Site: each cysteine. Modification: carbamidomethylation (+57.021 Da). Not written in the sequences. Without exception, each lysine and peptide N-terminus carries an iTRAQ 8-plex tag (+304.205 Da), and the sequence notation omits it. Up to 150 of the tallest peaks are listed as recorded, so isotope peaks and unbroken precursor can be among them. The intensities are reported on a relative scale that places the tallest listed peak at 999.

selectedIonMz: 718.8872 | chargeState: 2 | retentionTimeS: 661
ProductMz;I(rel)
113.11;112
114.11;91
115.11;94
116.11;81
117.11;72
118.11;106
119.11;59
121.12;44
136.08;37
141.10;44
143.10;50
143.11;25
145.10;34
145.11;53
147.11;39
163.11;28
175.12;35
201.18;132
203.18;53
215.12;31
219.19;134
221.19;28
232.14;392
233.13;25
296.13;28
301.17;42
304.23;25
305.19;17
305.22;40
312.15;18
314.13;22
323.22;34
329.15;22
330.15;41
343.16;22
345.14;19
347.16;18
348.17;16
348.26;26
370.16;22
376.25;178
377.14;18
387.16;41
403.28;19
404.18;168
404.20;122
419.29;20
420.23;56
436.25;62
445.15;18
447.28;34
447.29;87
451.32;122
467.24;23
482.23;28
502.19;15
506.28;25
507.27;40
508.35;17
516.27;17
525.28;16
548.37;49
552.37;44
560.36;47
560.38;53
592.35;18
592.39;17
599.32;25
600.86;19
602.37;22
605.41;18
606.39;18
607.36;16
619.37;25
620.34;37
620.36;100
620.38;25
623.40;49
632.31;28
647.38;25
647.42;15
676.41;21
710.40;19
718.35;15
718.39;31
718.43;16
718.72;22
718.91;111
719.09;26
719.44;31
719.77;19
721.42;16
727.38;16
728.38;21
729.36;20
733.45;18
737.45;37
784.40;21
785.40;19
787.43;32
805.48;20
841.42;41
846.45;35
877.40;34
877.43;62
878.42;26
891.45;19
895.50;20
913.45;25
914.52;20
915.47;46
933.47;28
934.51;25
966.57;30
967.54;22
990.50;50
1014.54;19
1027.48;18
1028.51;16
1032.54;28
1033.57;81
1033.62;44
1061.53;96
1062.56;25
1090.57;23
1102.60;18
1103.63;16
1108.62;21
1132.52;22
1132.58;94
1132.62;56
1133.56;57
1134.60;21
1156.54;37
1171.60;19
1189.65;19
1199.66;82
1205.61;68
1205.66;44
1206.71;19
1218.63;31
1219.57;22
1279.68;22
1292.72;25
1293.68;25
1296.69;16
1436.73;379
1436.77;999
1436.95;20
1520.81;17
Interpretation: AAISGTLDGN[Deamidated]GR
Confidence: very high, 98%
Modified residues: deamidation on N10; Molecular formula: C52[13C]7H101N18[15N]O22; Explained intensity: 42%; Cleavages seen: 9 of 11; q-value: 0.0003; Order not fixed by the main ion series: G5-T6, L7-D8
Fragment assignments: 113.11 [reporter ion], 114.11 [reporter ion], 115.11 [reporter ion], 116.11 [reporter ion], 117.11 [reporter ion], 118.11 [reporter ion], 119.11 [reporter ion], 121.12 [reporter ion], 175.12 [y1], 215.12 [y2-NH3], 232.14 [y2], 347.16 [y3], 348.26 [a1], 376.25 [b1], 387.16 [y4-NH3], 404.18 [y4], 419.29 [a2], 447.29 [b2], 502.19 [y5-NH3], 560.38 [b3], 632.31 [y6], 647.42 [b4], 805.48 [b6], 877.40 [y9], 990.50 [y10], 1033.57 [b8], 1061.53 [y11], 1205.61 [b10], 1436.77 [p]

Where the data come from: Sample organism: Arachis hypogaea. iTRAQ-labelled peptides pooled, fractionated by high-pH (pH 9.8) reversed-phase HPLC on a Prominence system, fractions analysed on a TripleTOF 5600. Recorded for this sample: run type: fraction series; material: shell; extract: high-pH reversed-phase peptide fraction; itraq channels: mixed treatment conditions. The proteins underwent trypsin digestion. Acquisition instrument: TripleTOF 5600.